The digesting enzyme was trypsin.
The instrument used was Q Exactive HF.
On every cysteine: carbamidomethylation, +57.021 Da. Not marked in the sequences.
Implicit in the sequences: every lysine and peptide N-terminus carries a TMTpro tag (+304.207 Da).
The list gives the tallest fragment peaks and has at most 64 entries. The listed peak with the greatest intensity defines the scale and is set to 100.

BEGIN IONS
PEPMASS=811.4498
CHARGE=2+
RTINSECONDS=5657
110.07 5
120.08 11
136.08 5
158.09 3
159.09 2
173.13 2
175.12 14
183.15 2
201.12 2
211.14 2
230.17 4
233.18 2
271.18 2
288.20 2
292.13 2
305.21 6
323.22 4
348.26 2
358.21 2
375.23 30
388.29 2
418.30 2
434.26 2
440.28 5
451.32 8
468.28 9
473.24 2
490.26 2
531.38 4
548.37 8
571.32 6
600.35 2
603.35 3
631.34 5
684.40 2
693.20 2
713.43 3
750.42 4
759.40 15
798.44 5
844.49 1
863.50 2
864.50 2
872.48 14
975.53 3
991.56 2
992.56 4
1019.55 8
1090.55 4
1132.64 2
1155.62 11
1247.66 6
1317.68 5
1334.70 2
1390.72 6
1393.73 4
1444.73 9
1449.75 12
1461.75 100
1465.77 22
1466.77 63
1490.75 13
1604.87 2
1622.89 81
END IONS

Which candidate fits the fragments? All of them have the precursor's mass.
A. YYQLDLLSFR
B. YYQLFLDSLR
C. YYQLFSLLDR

Option B.

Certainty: firm, 99%
Peak assignments:
120.08  imm. F
136.08  imm. Y
158.09  y1-NH3
175.12  y1
271.18  y2-NH3
288.20  y2
305.21  tag ion
358.21  y3-NH3
375.23  y3
440.28  a1
468.28  b1
473.24  y4-NH3
490.26  y4
603.35  y5
631.34  b2
750.42  y6
759.40  b3
844.49  a4
863.50  y7
864.50  y7 M+1
872.48  b4
991.56  y8
1019.55  b5
1132.64  b6
1247.66  b7
1334.70  b8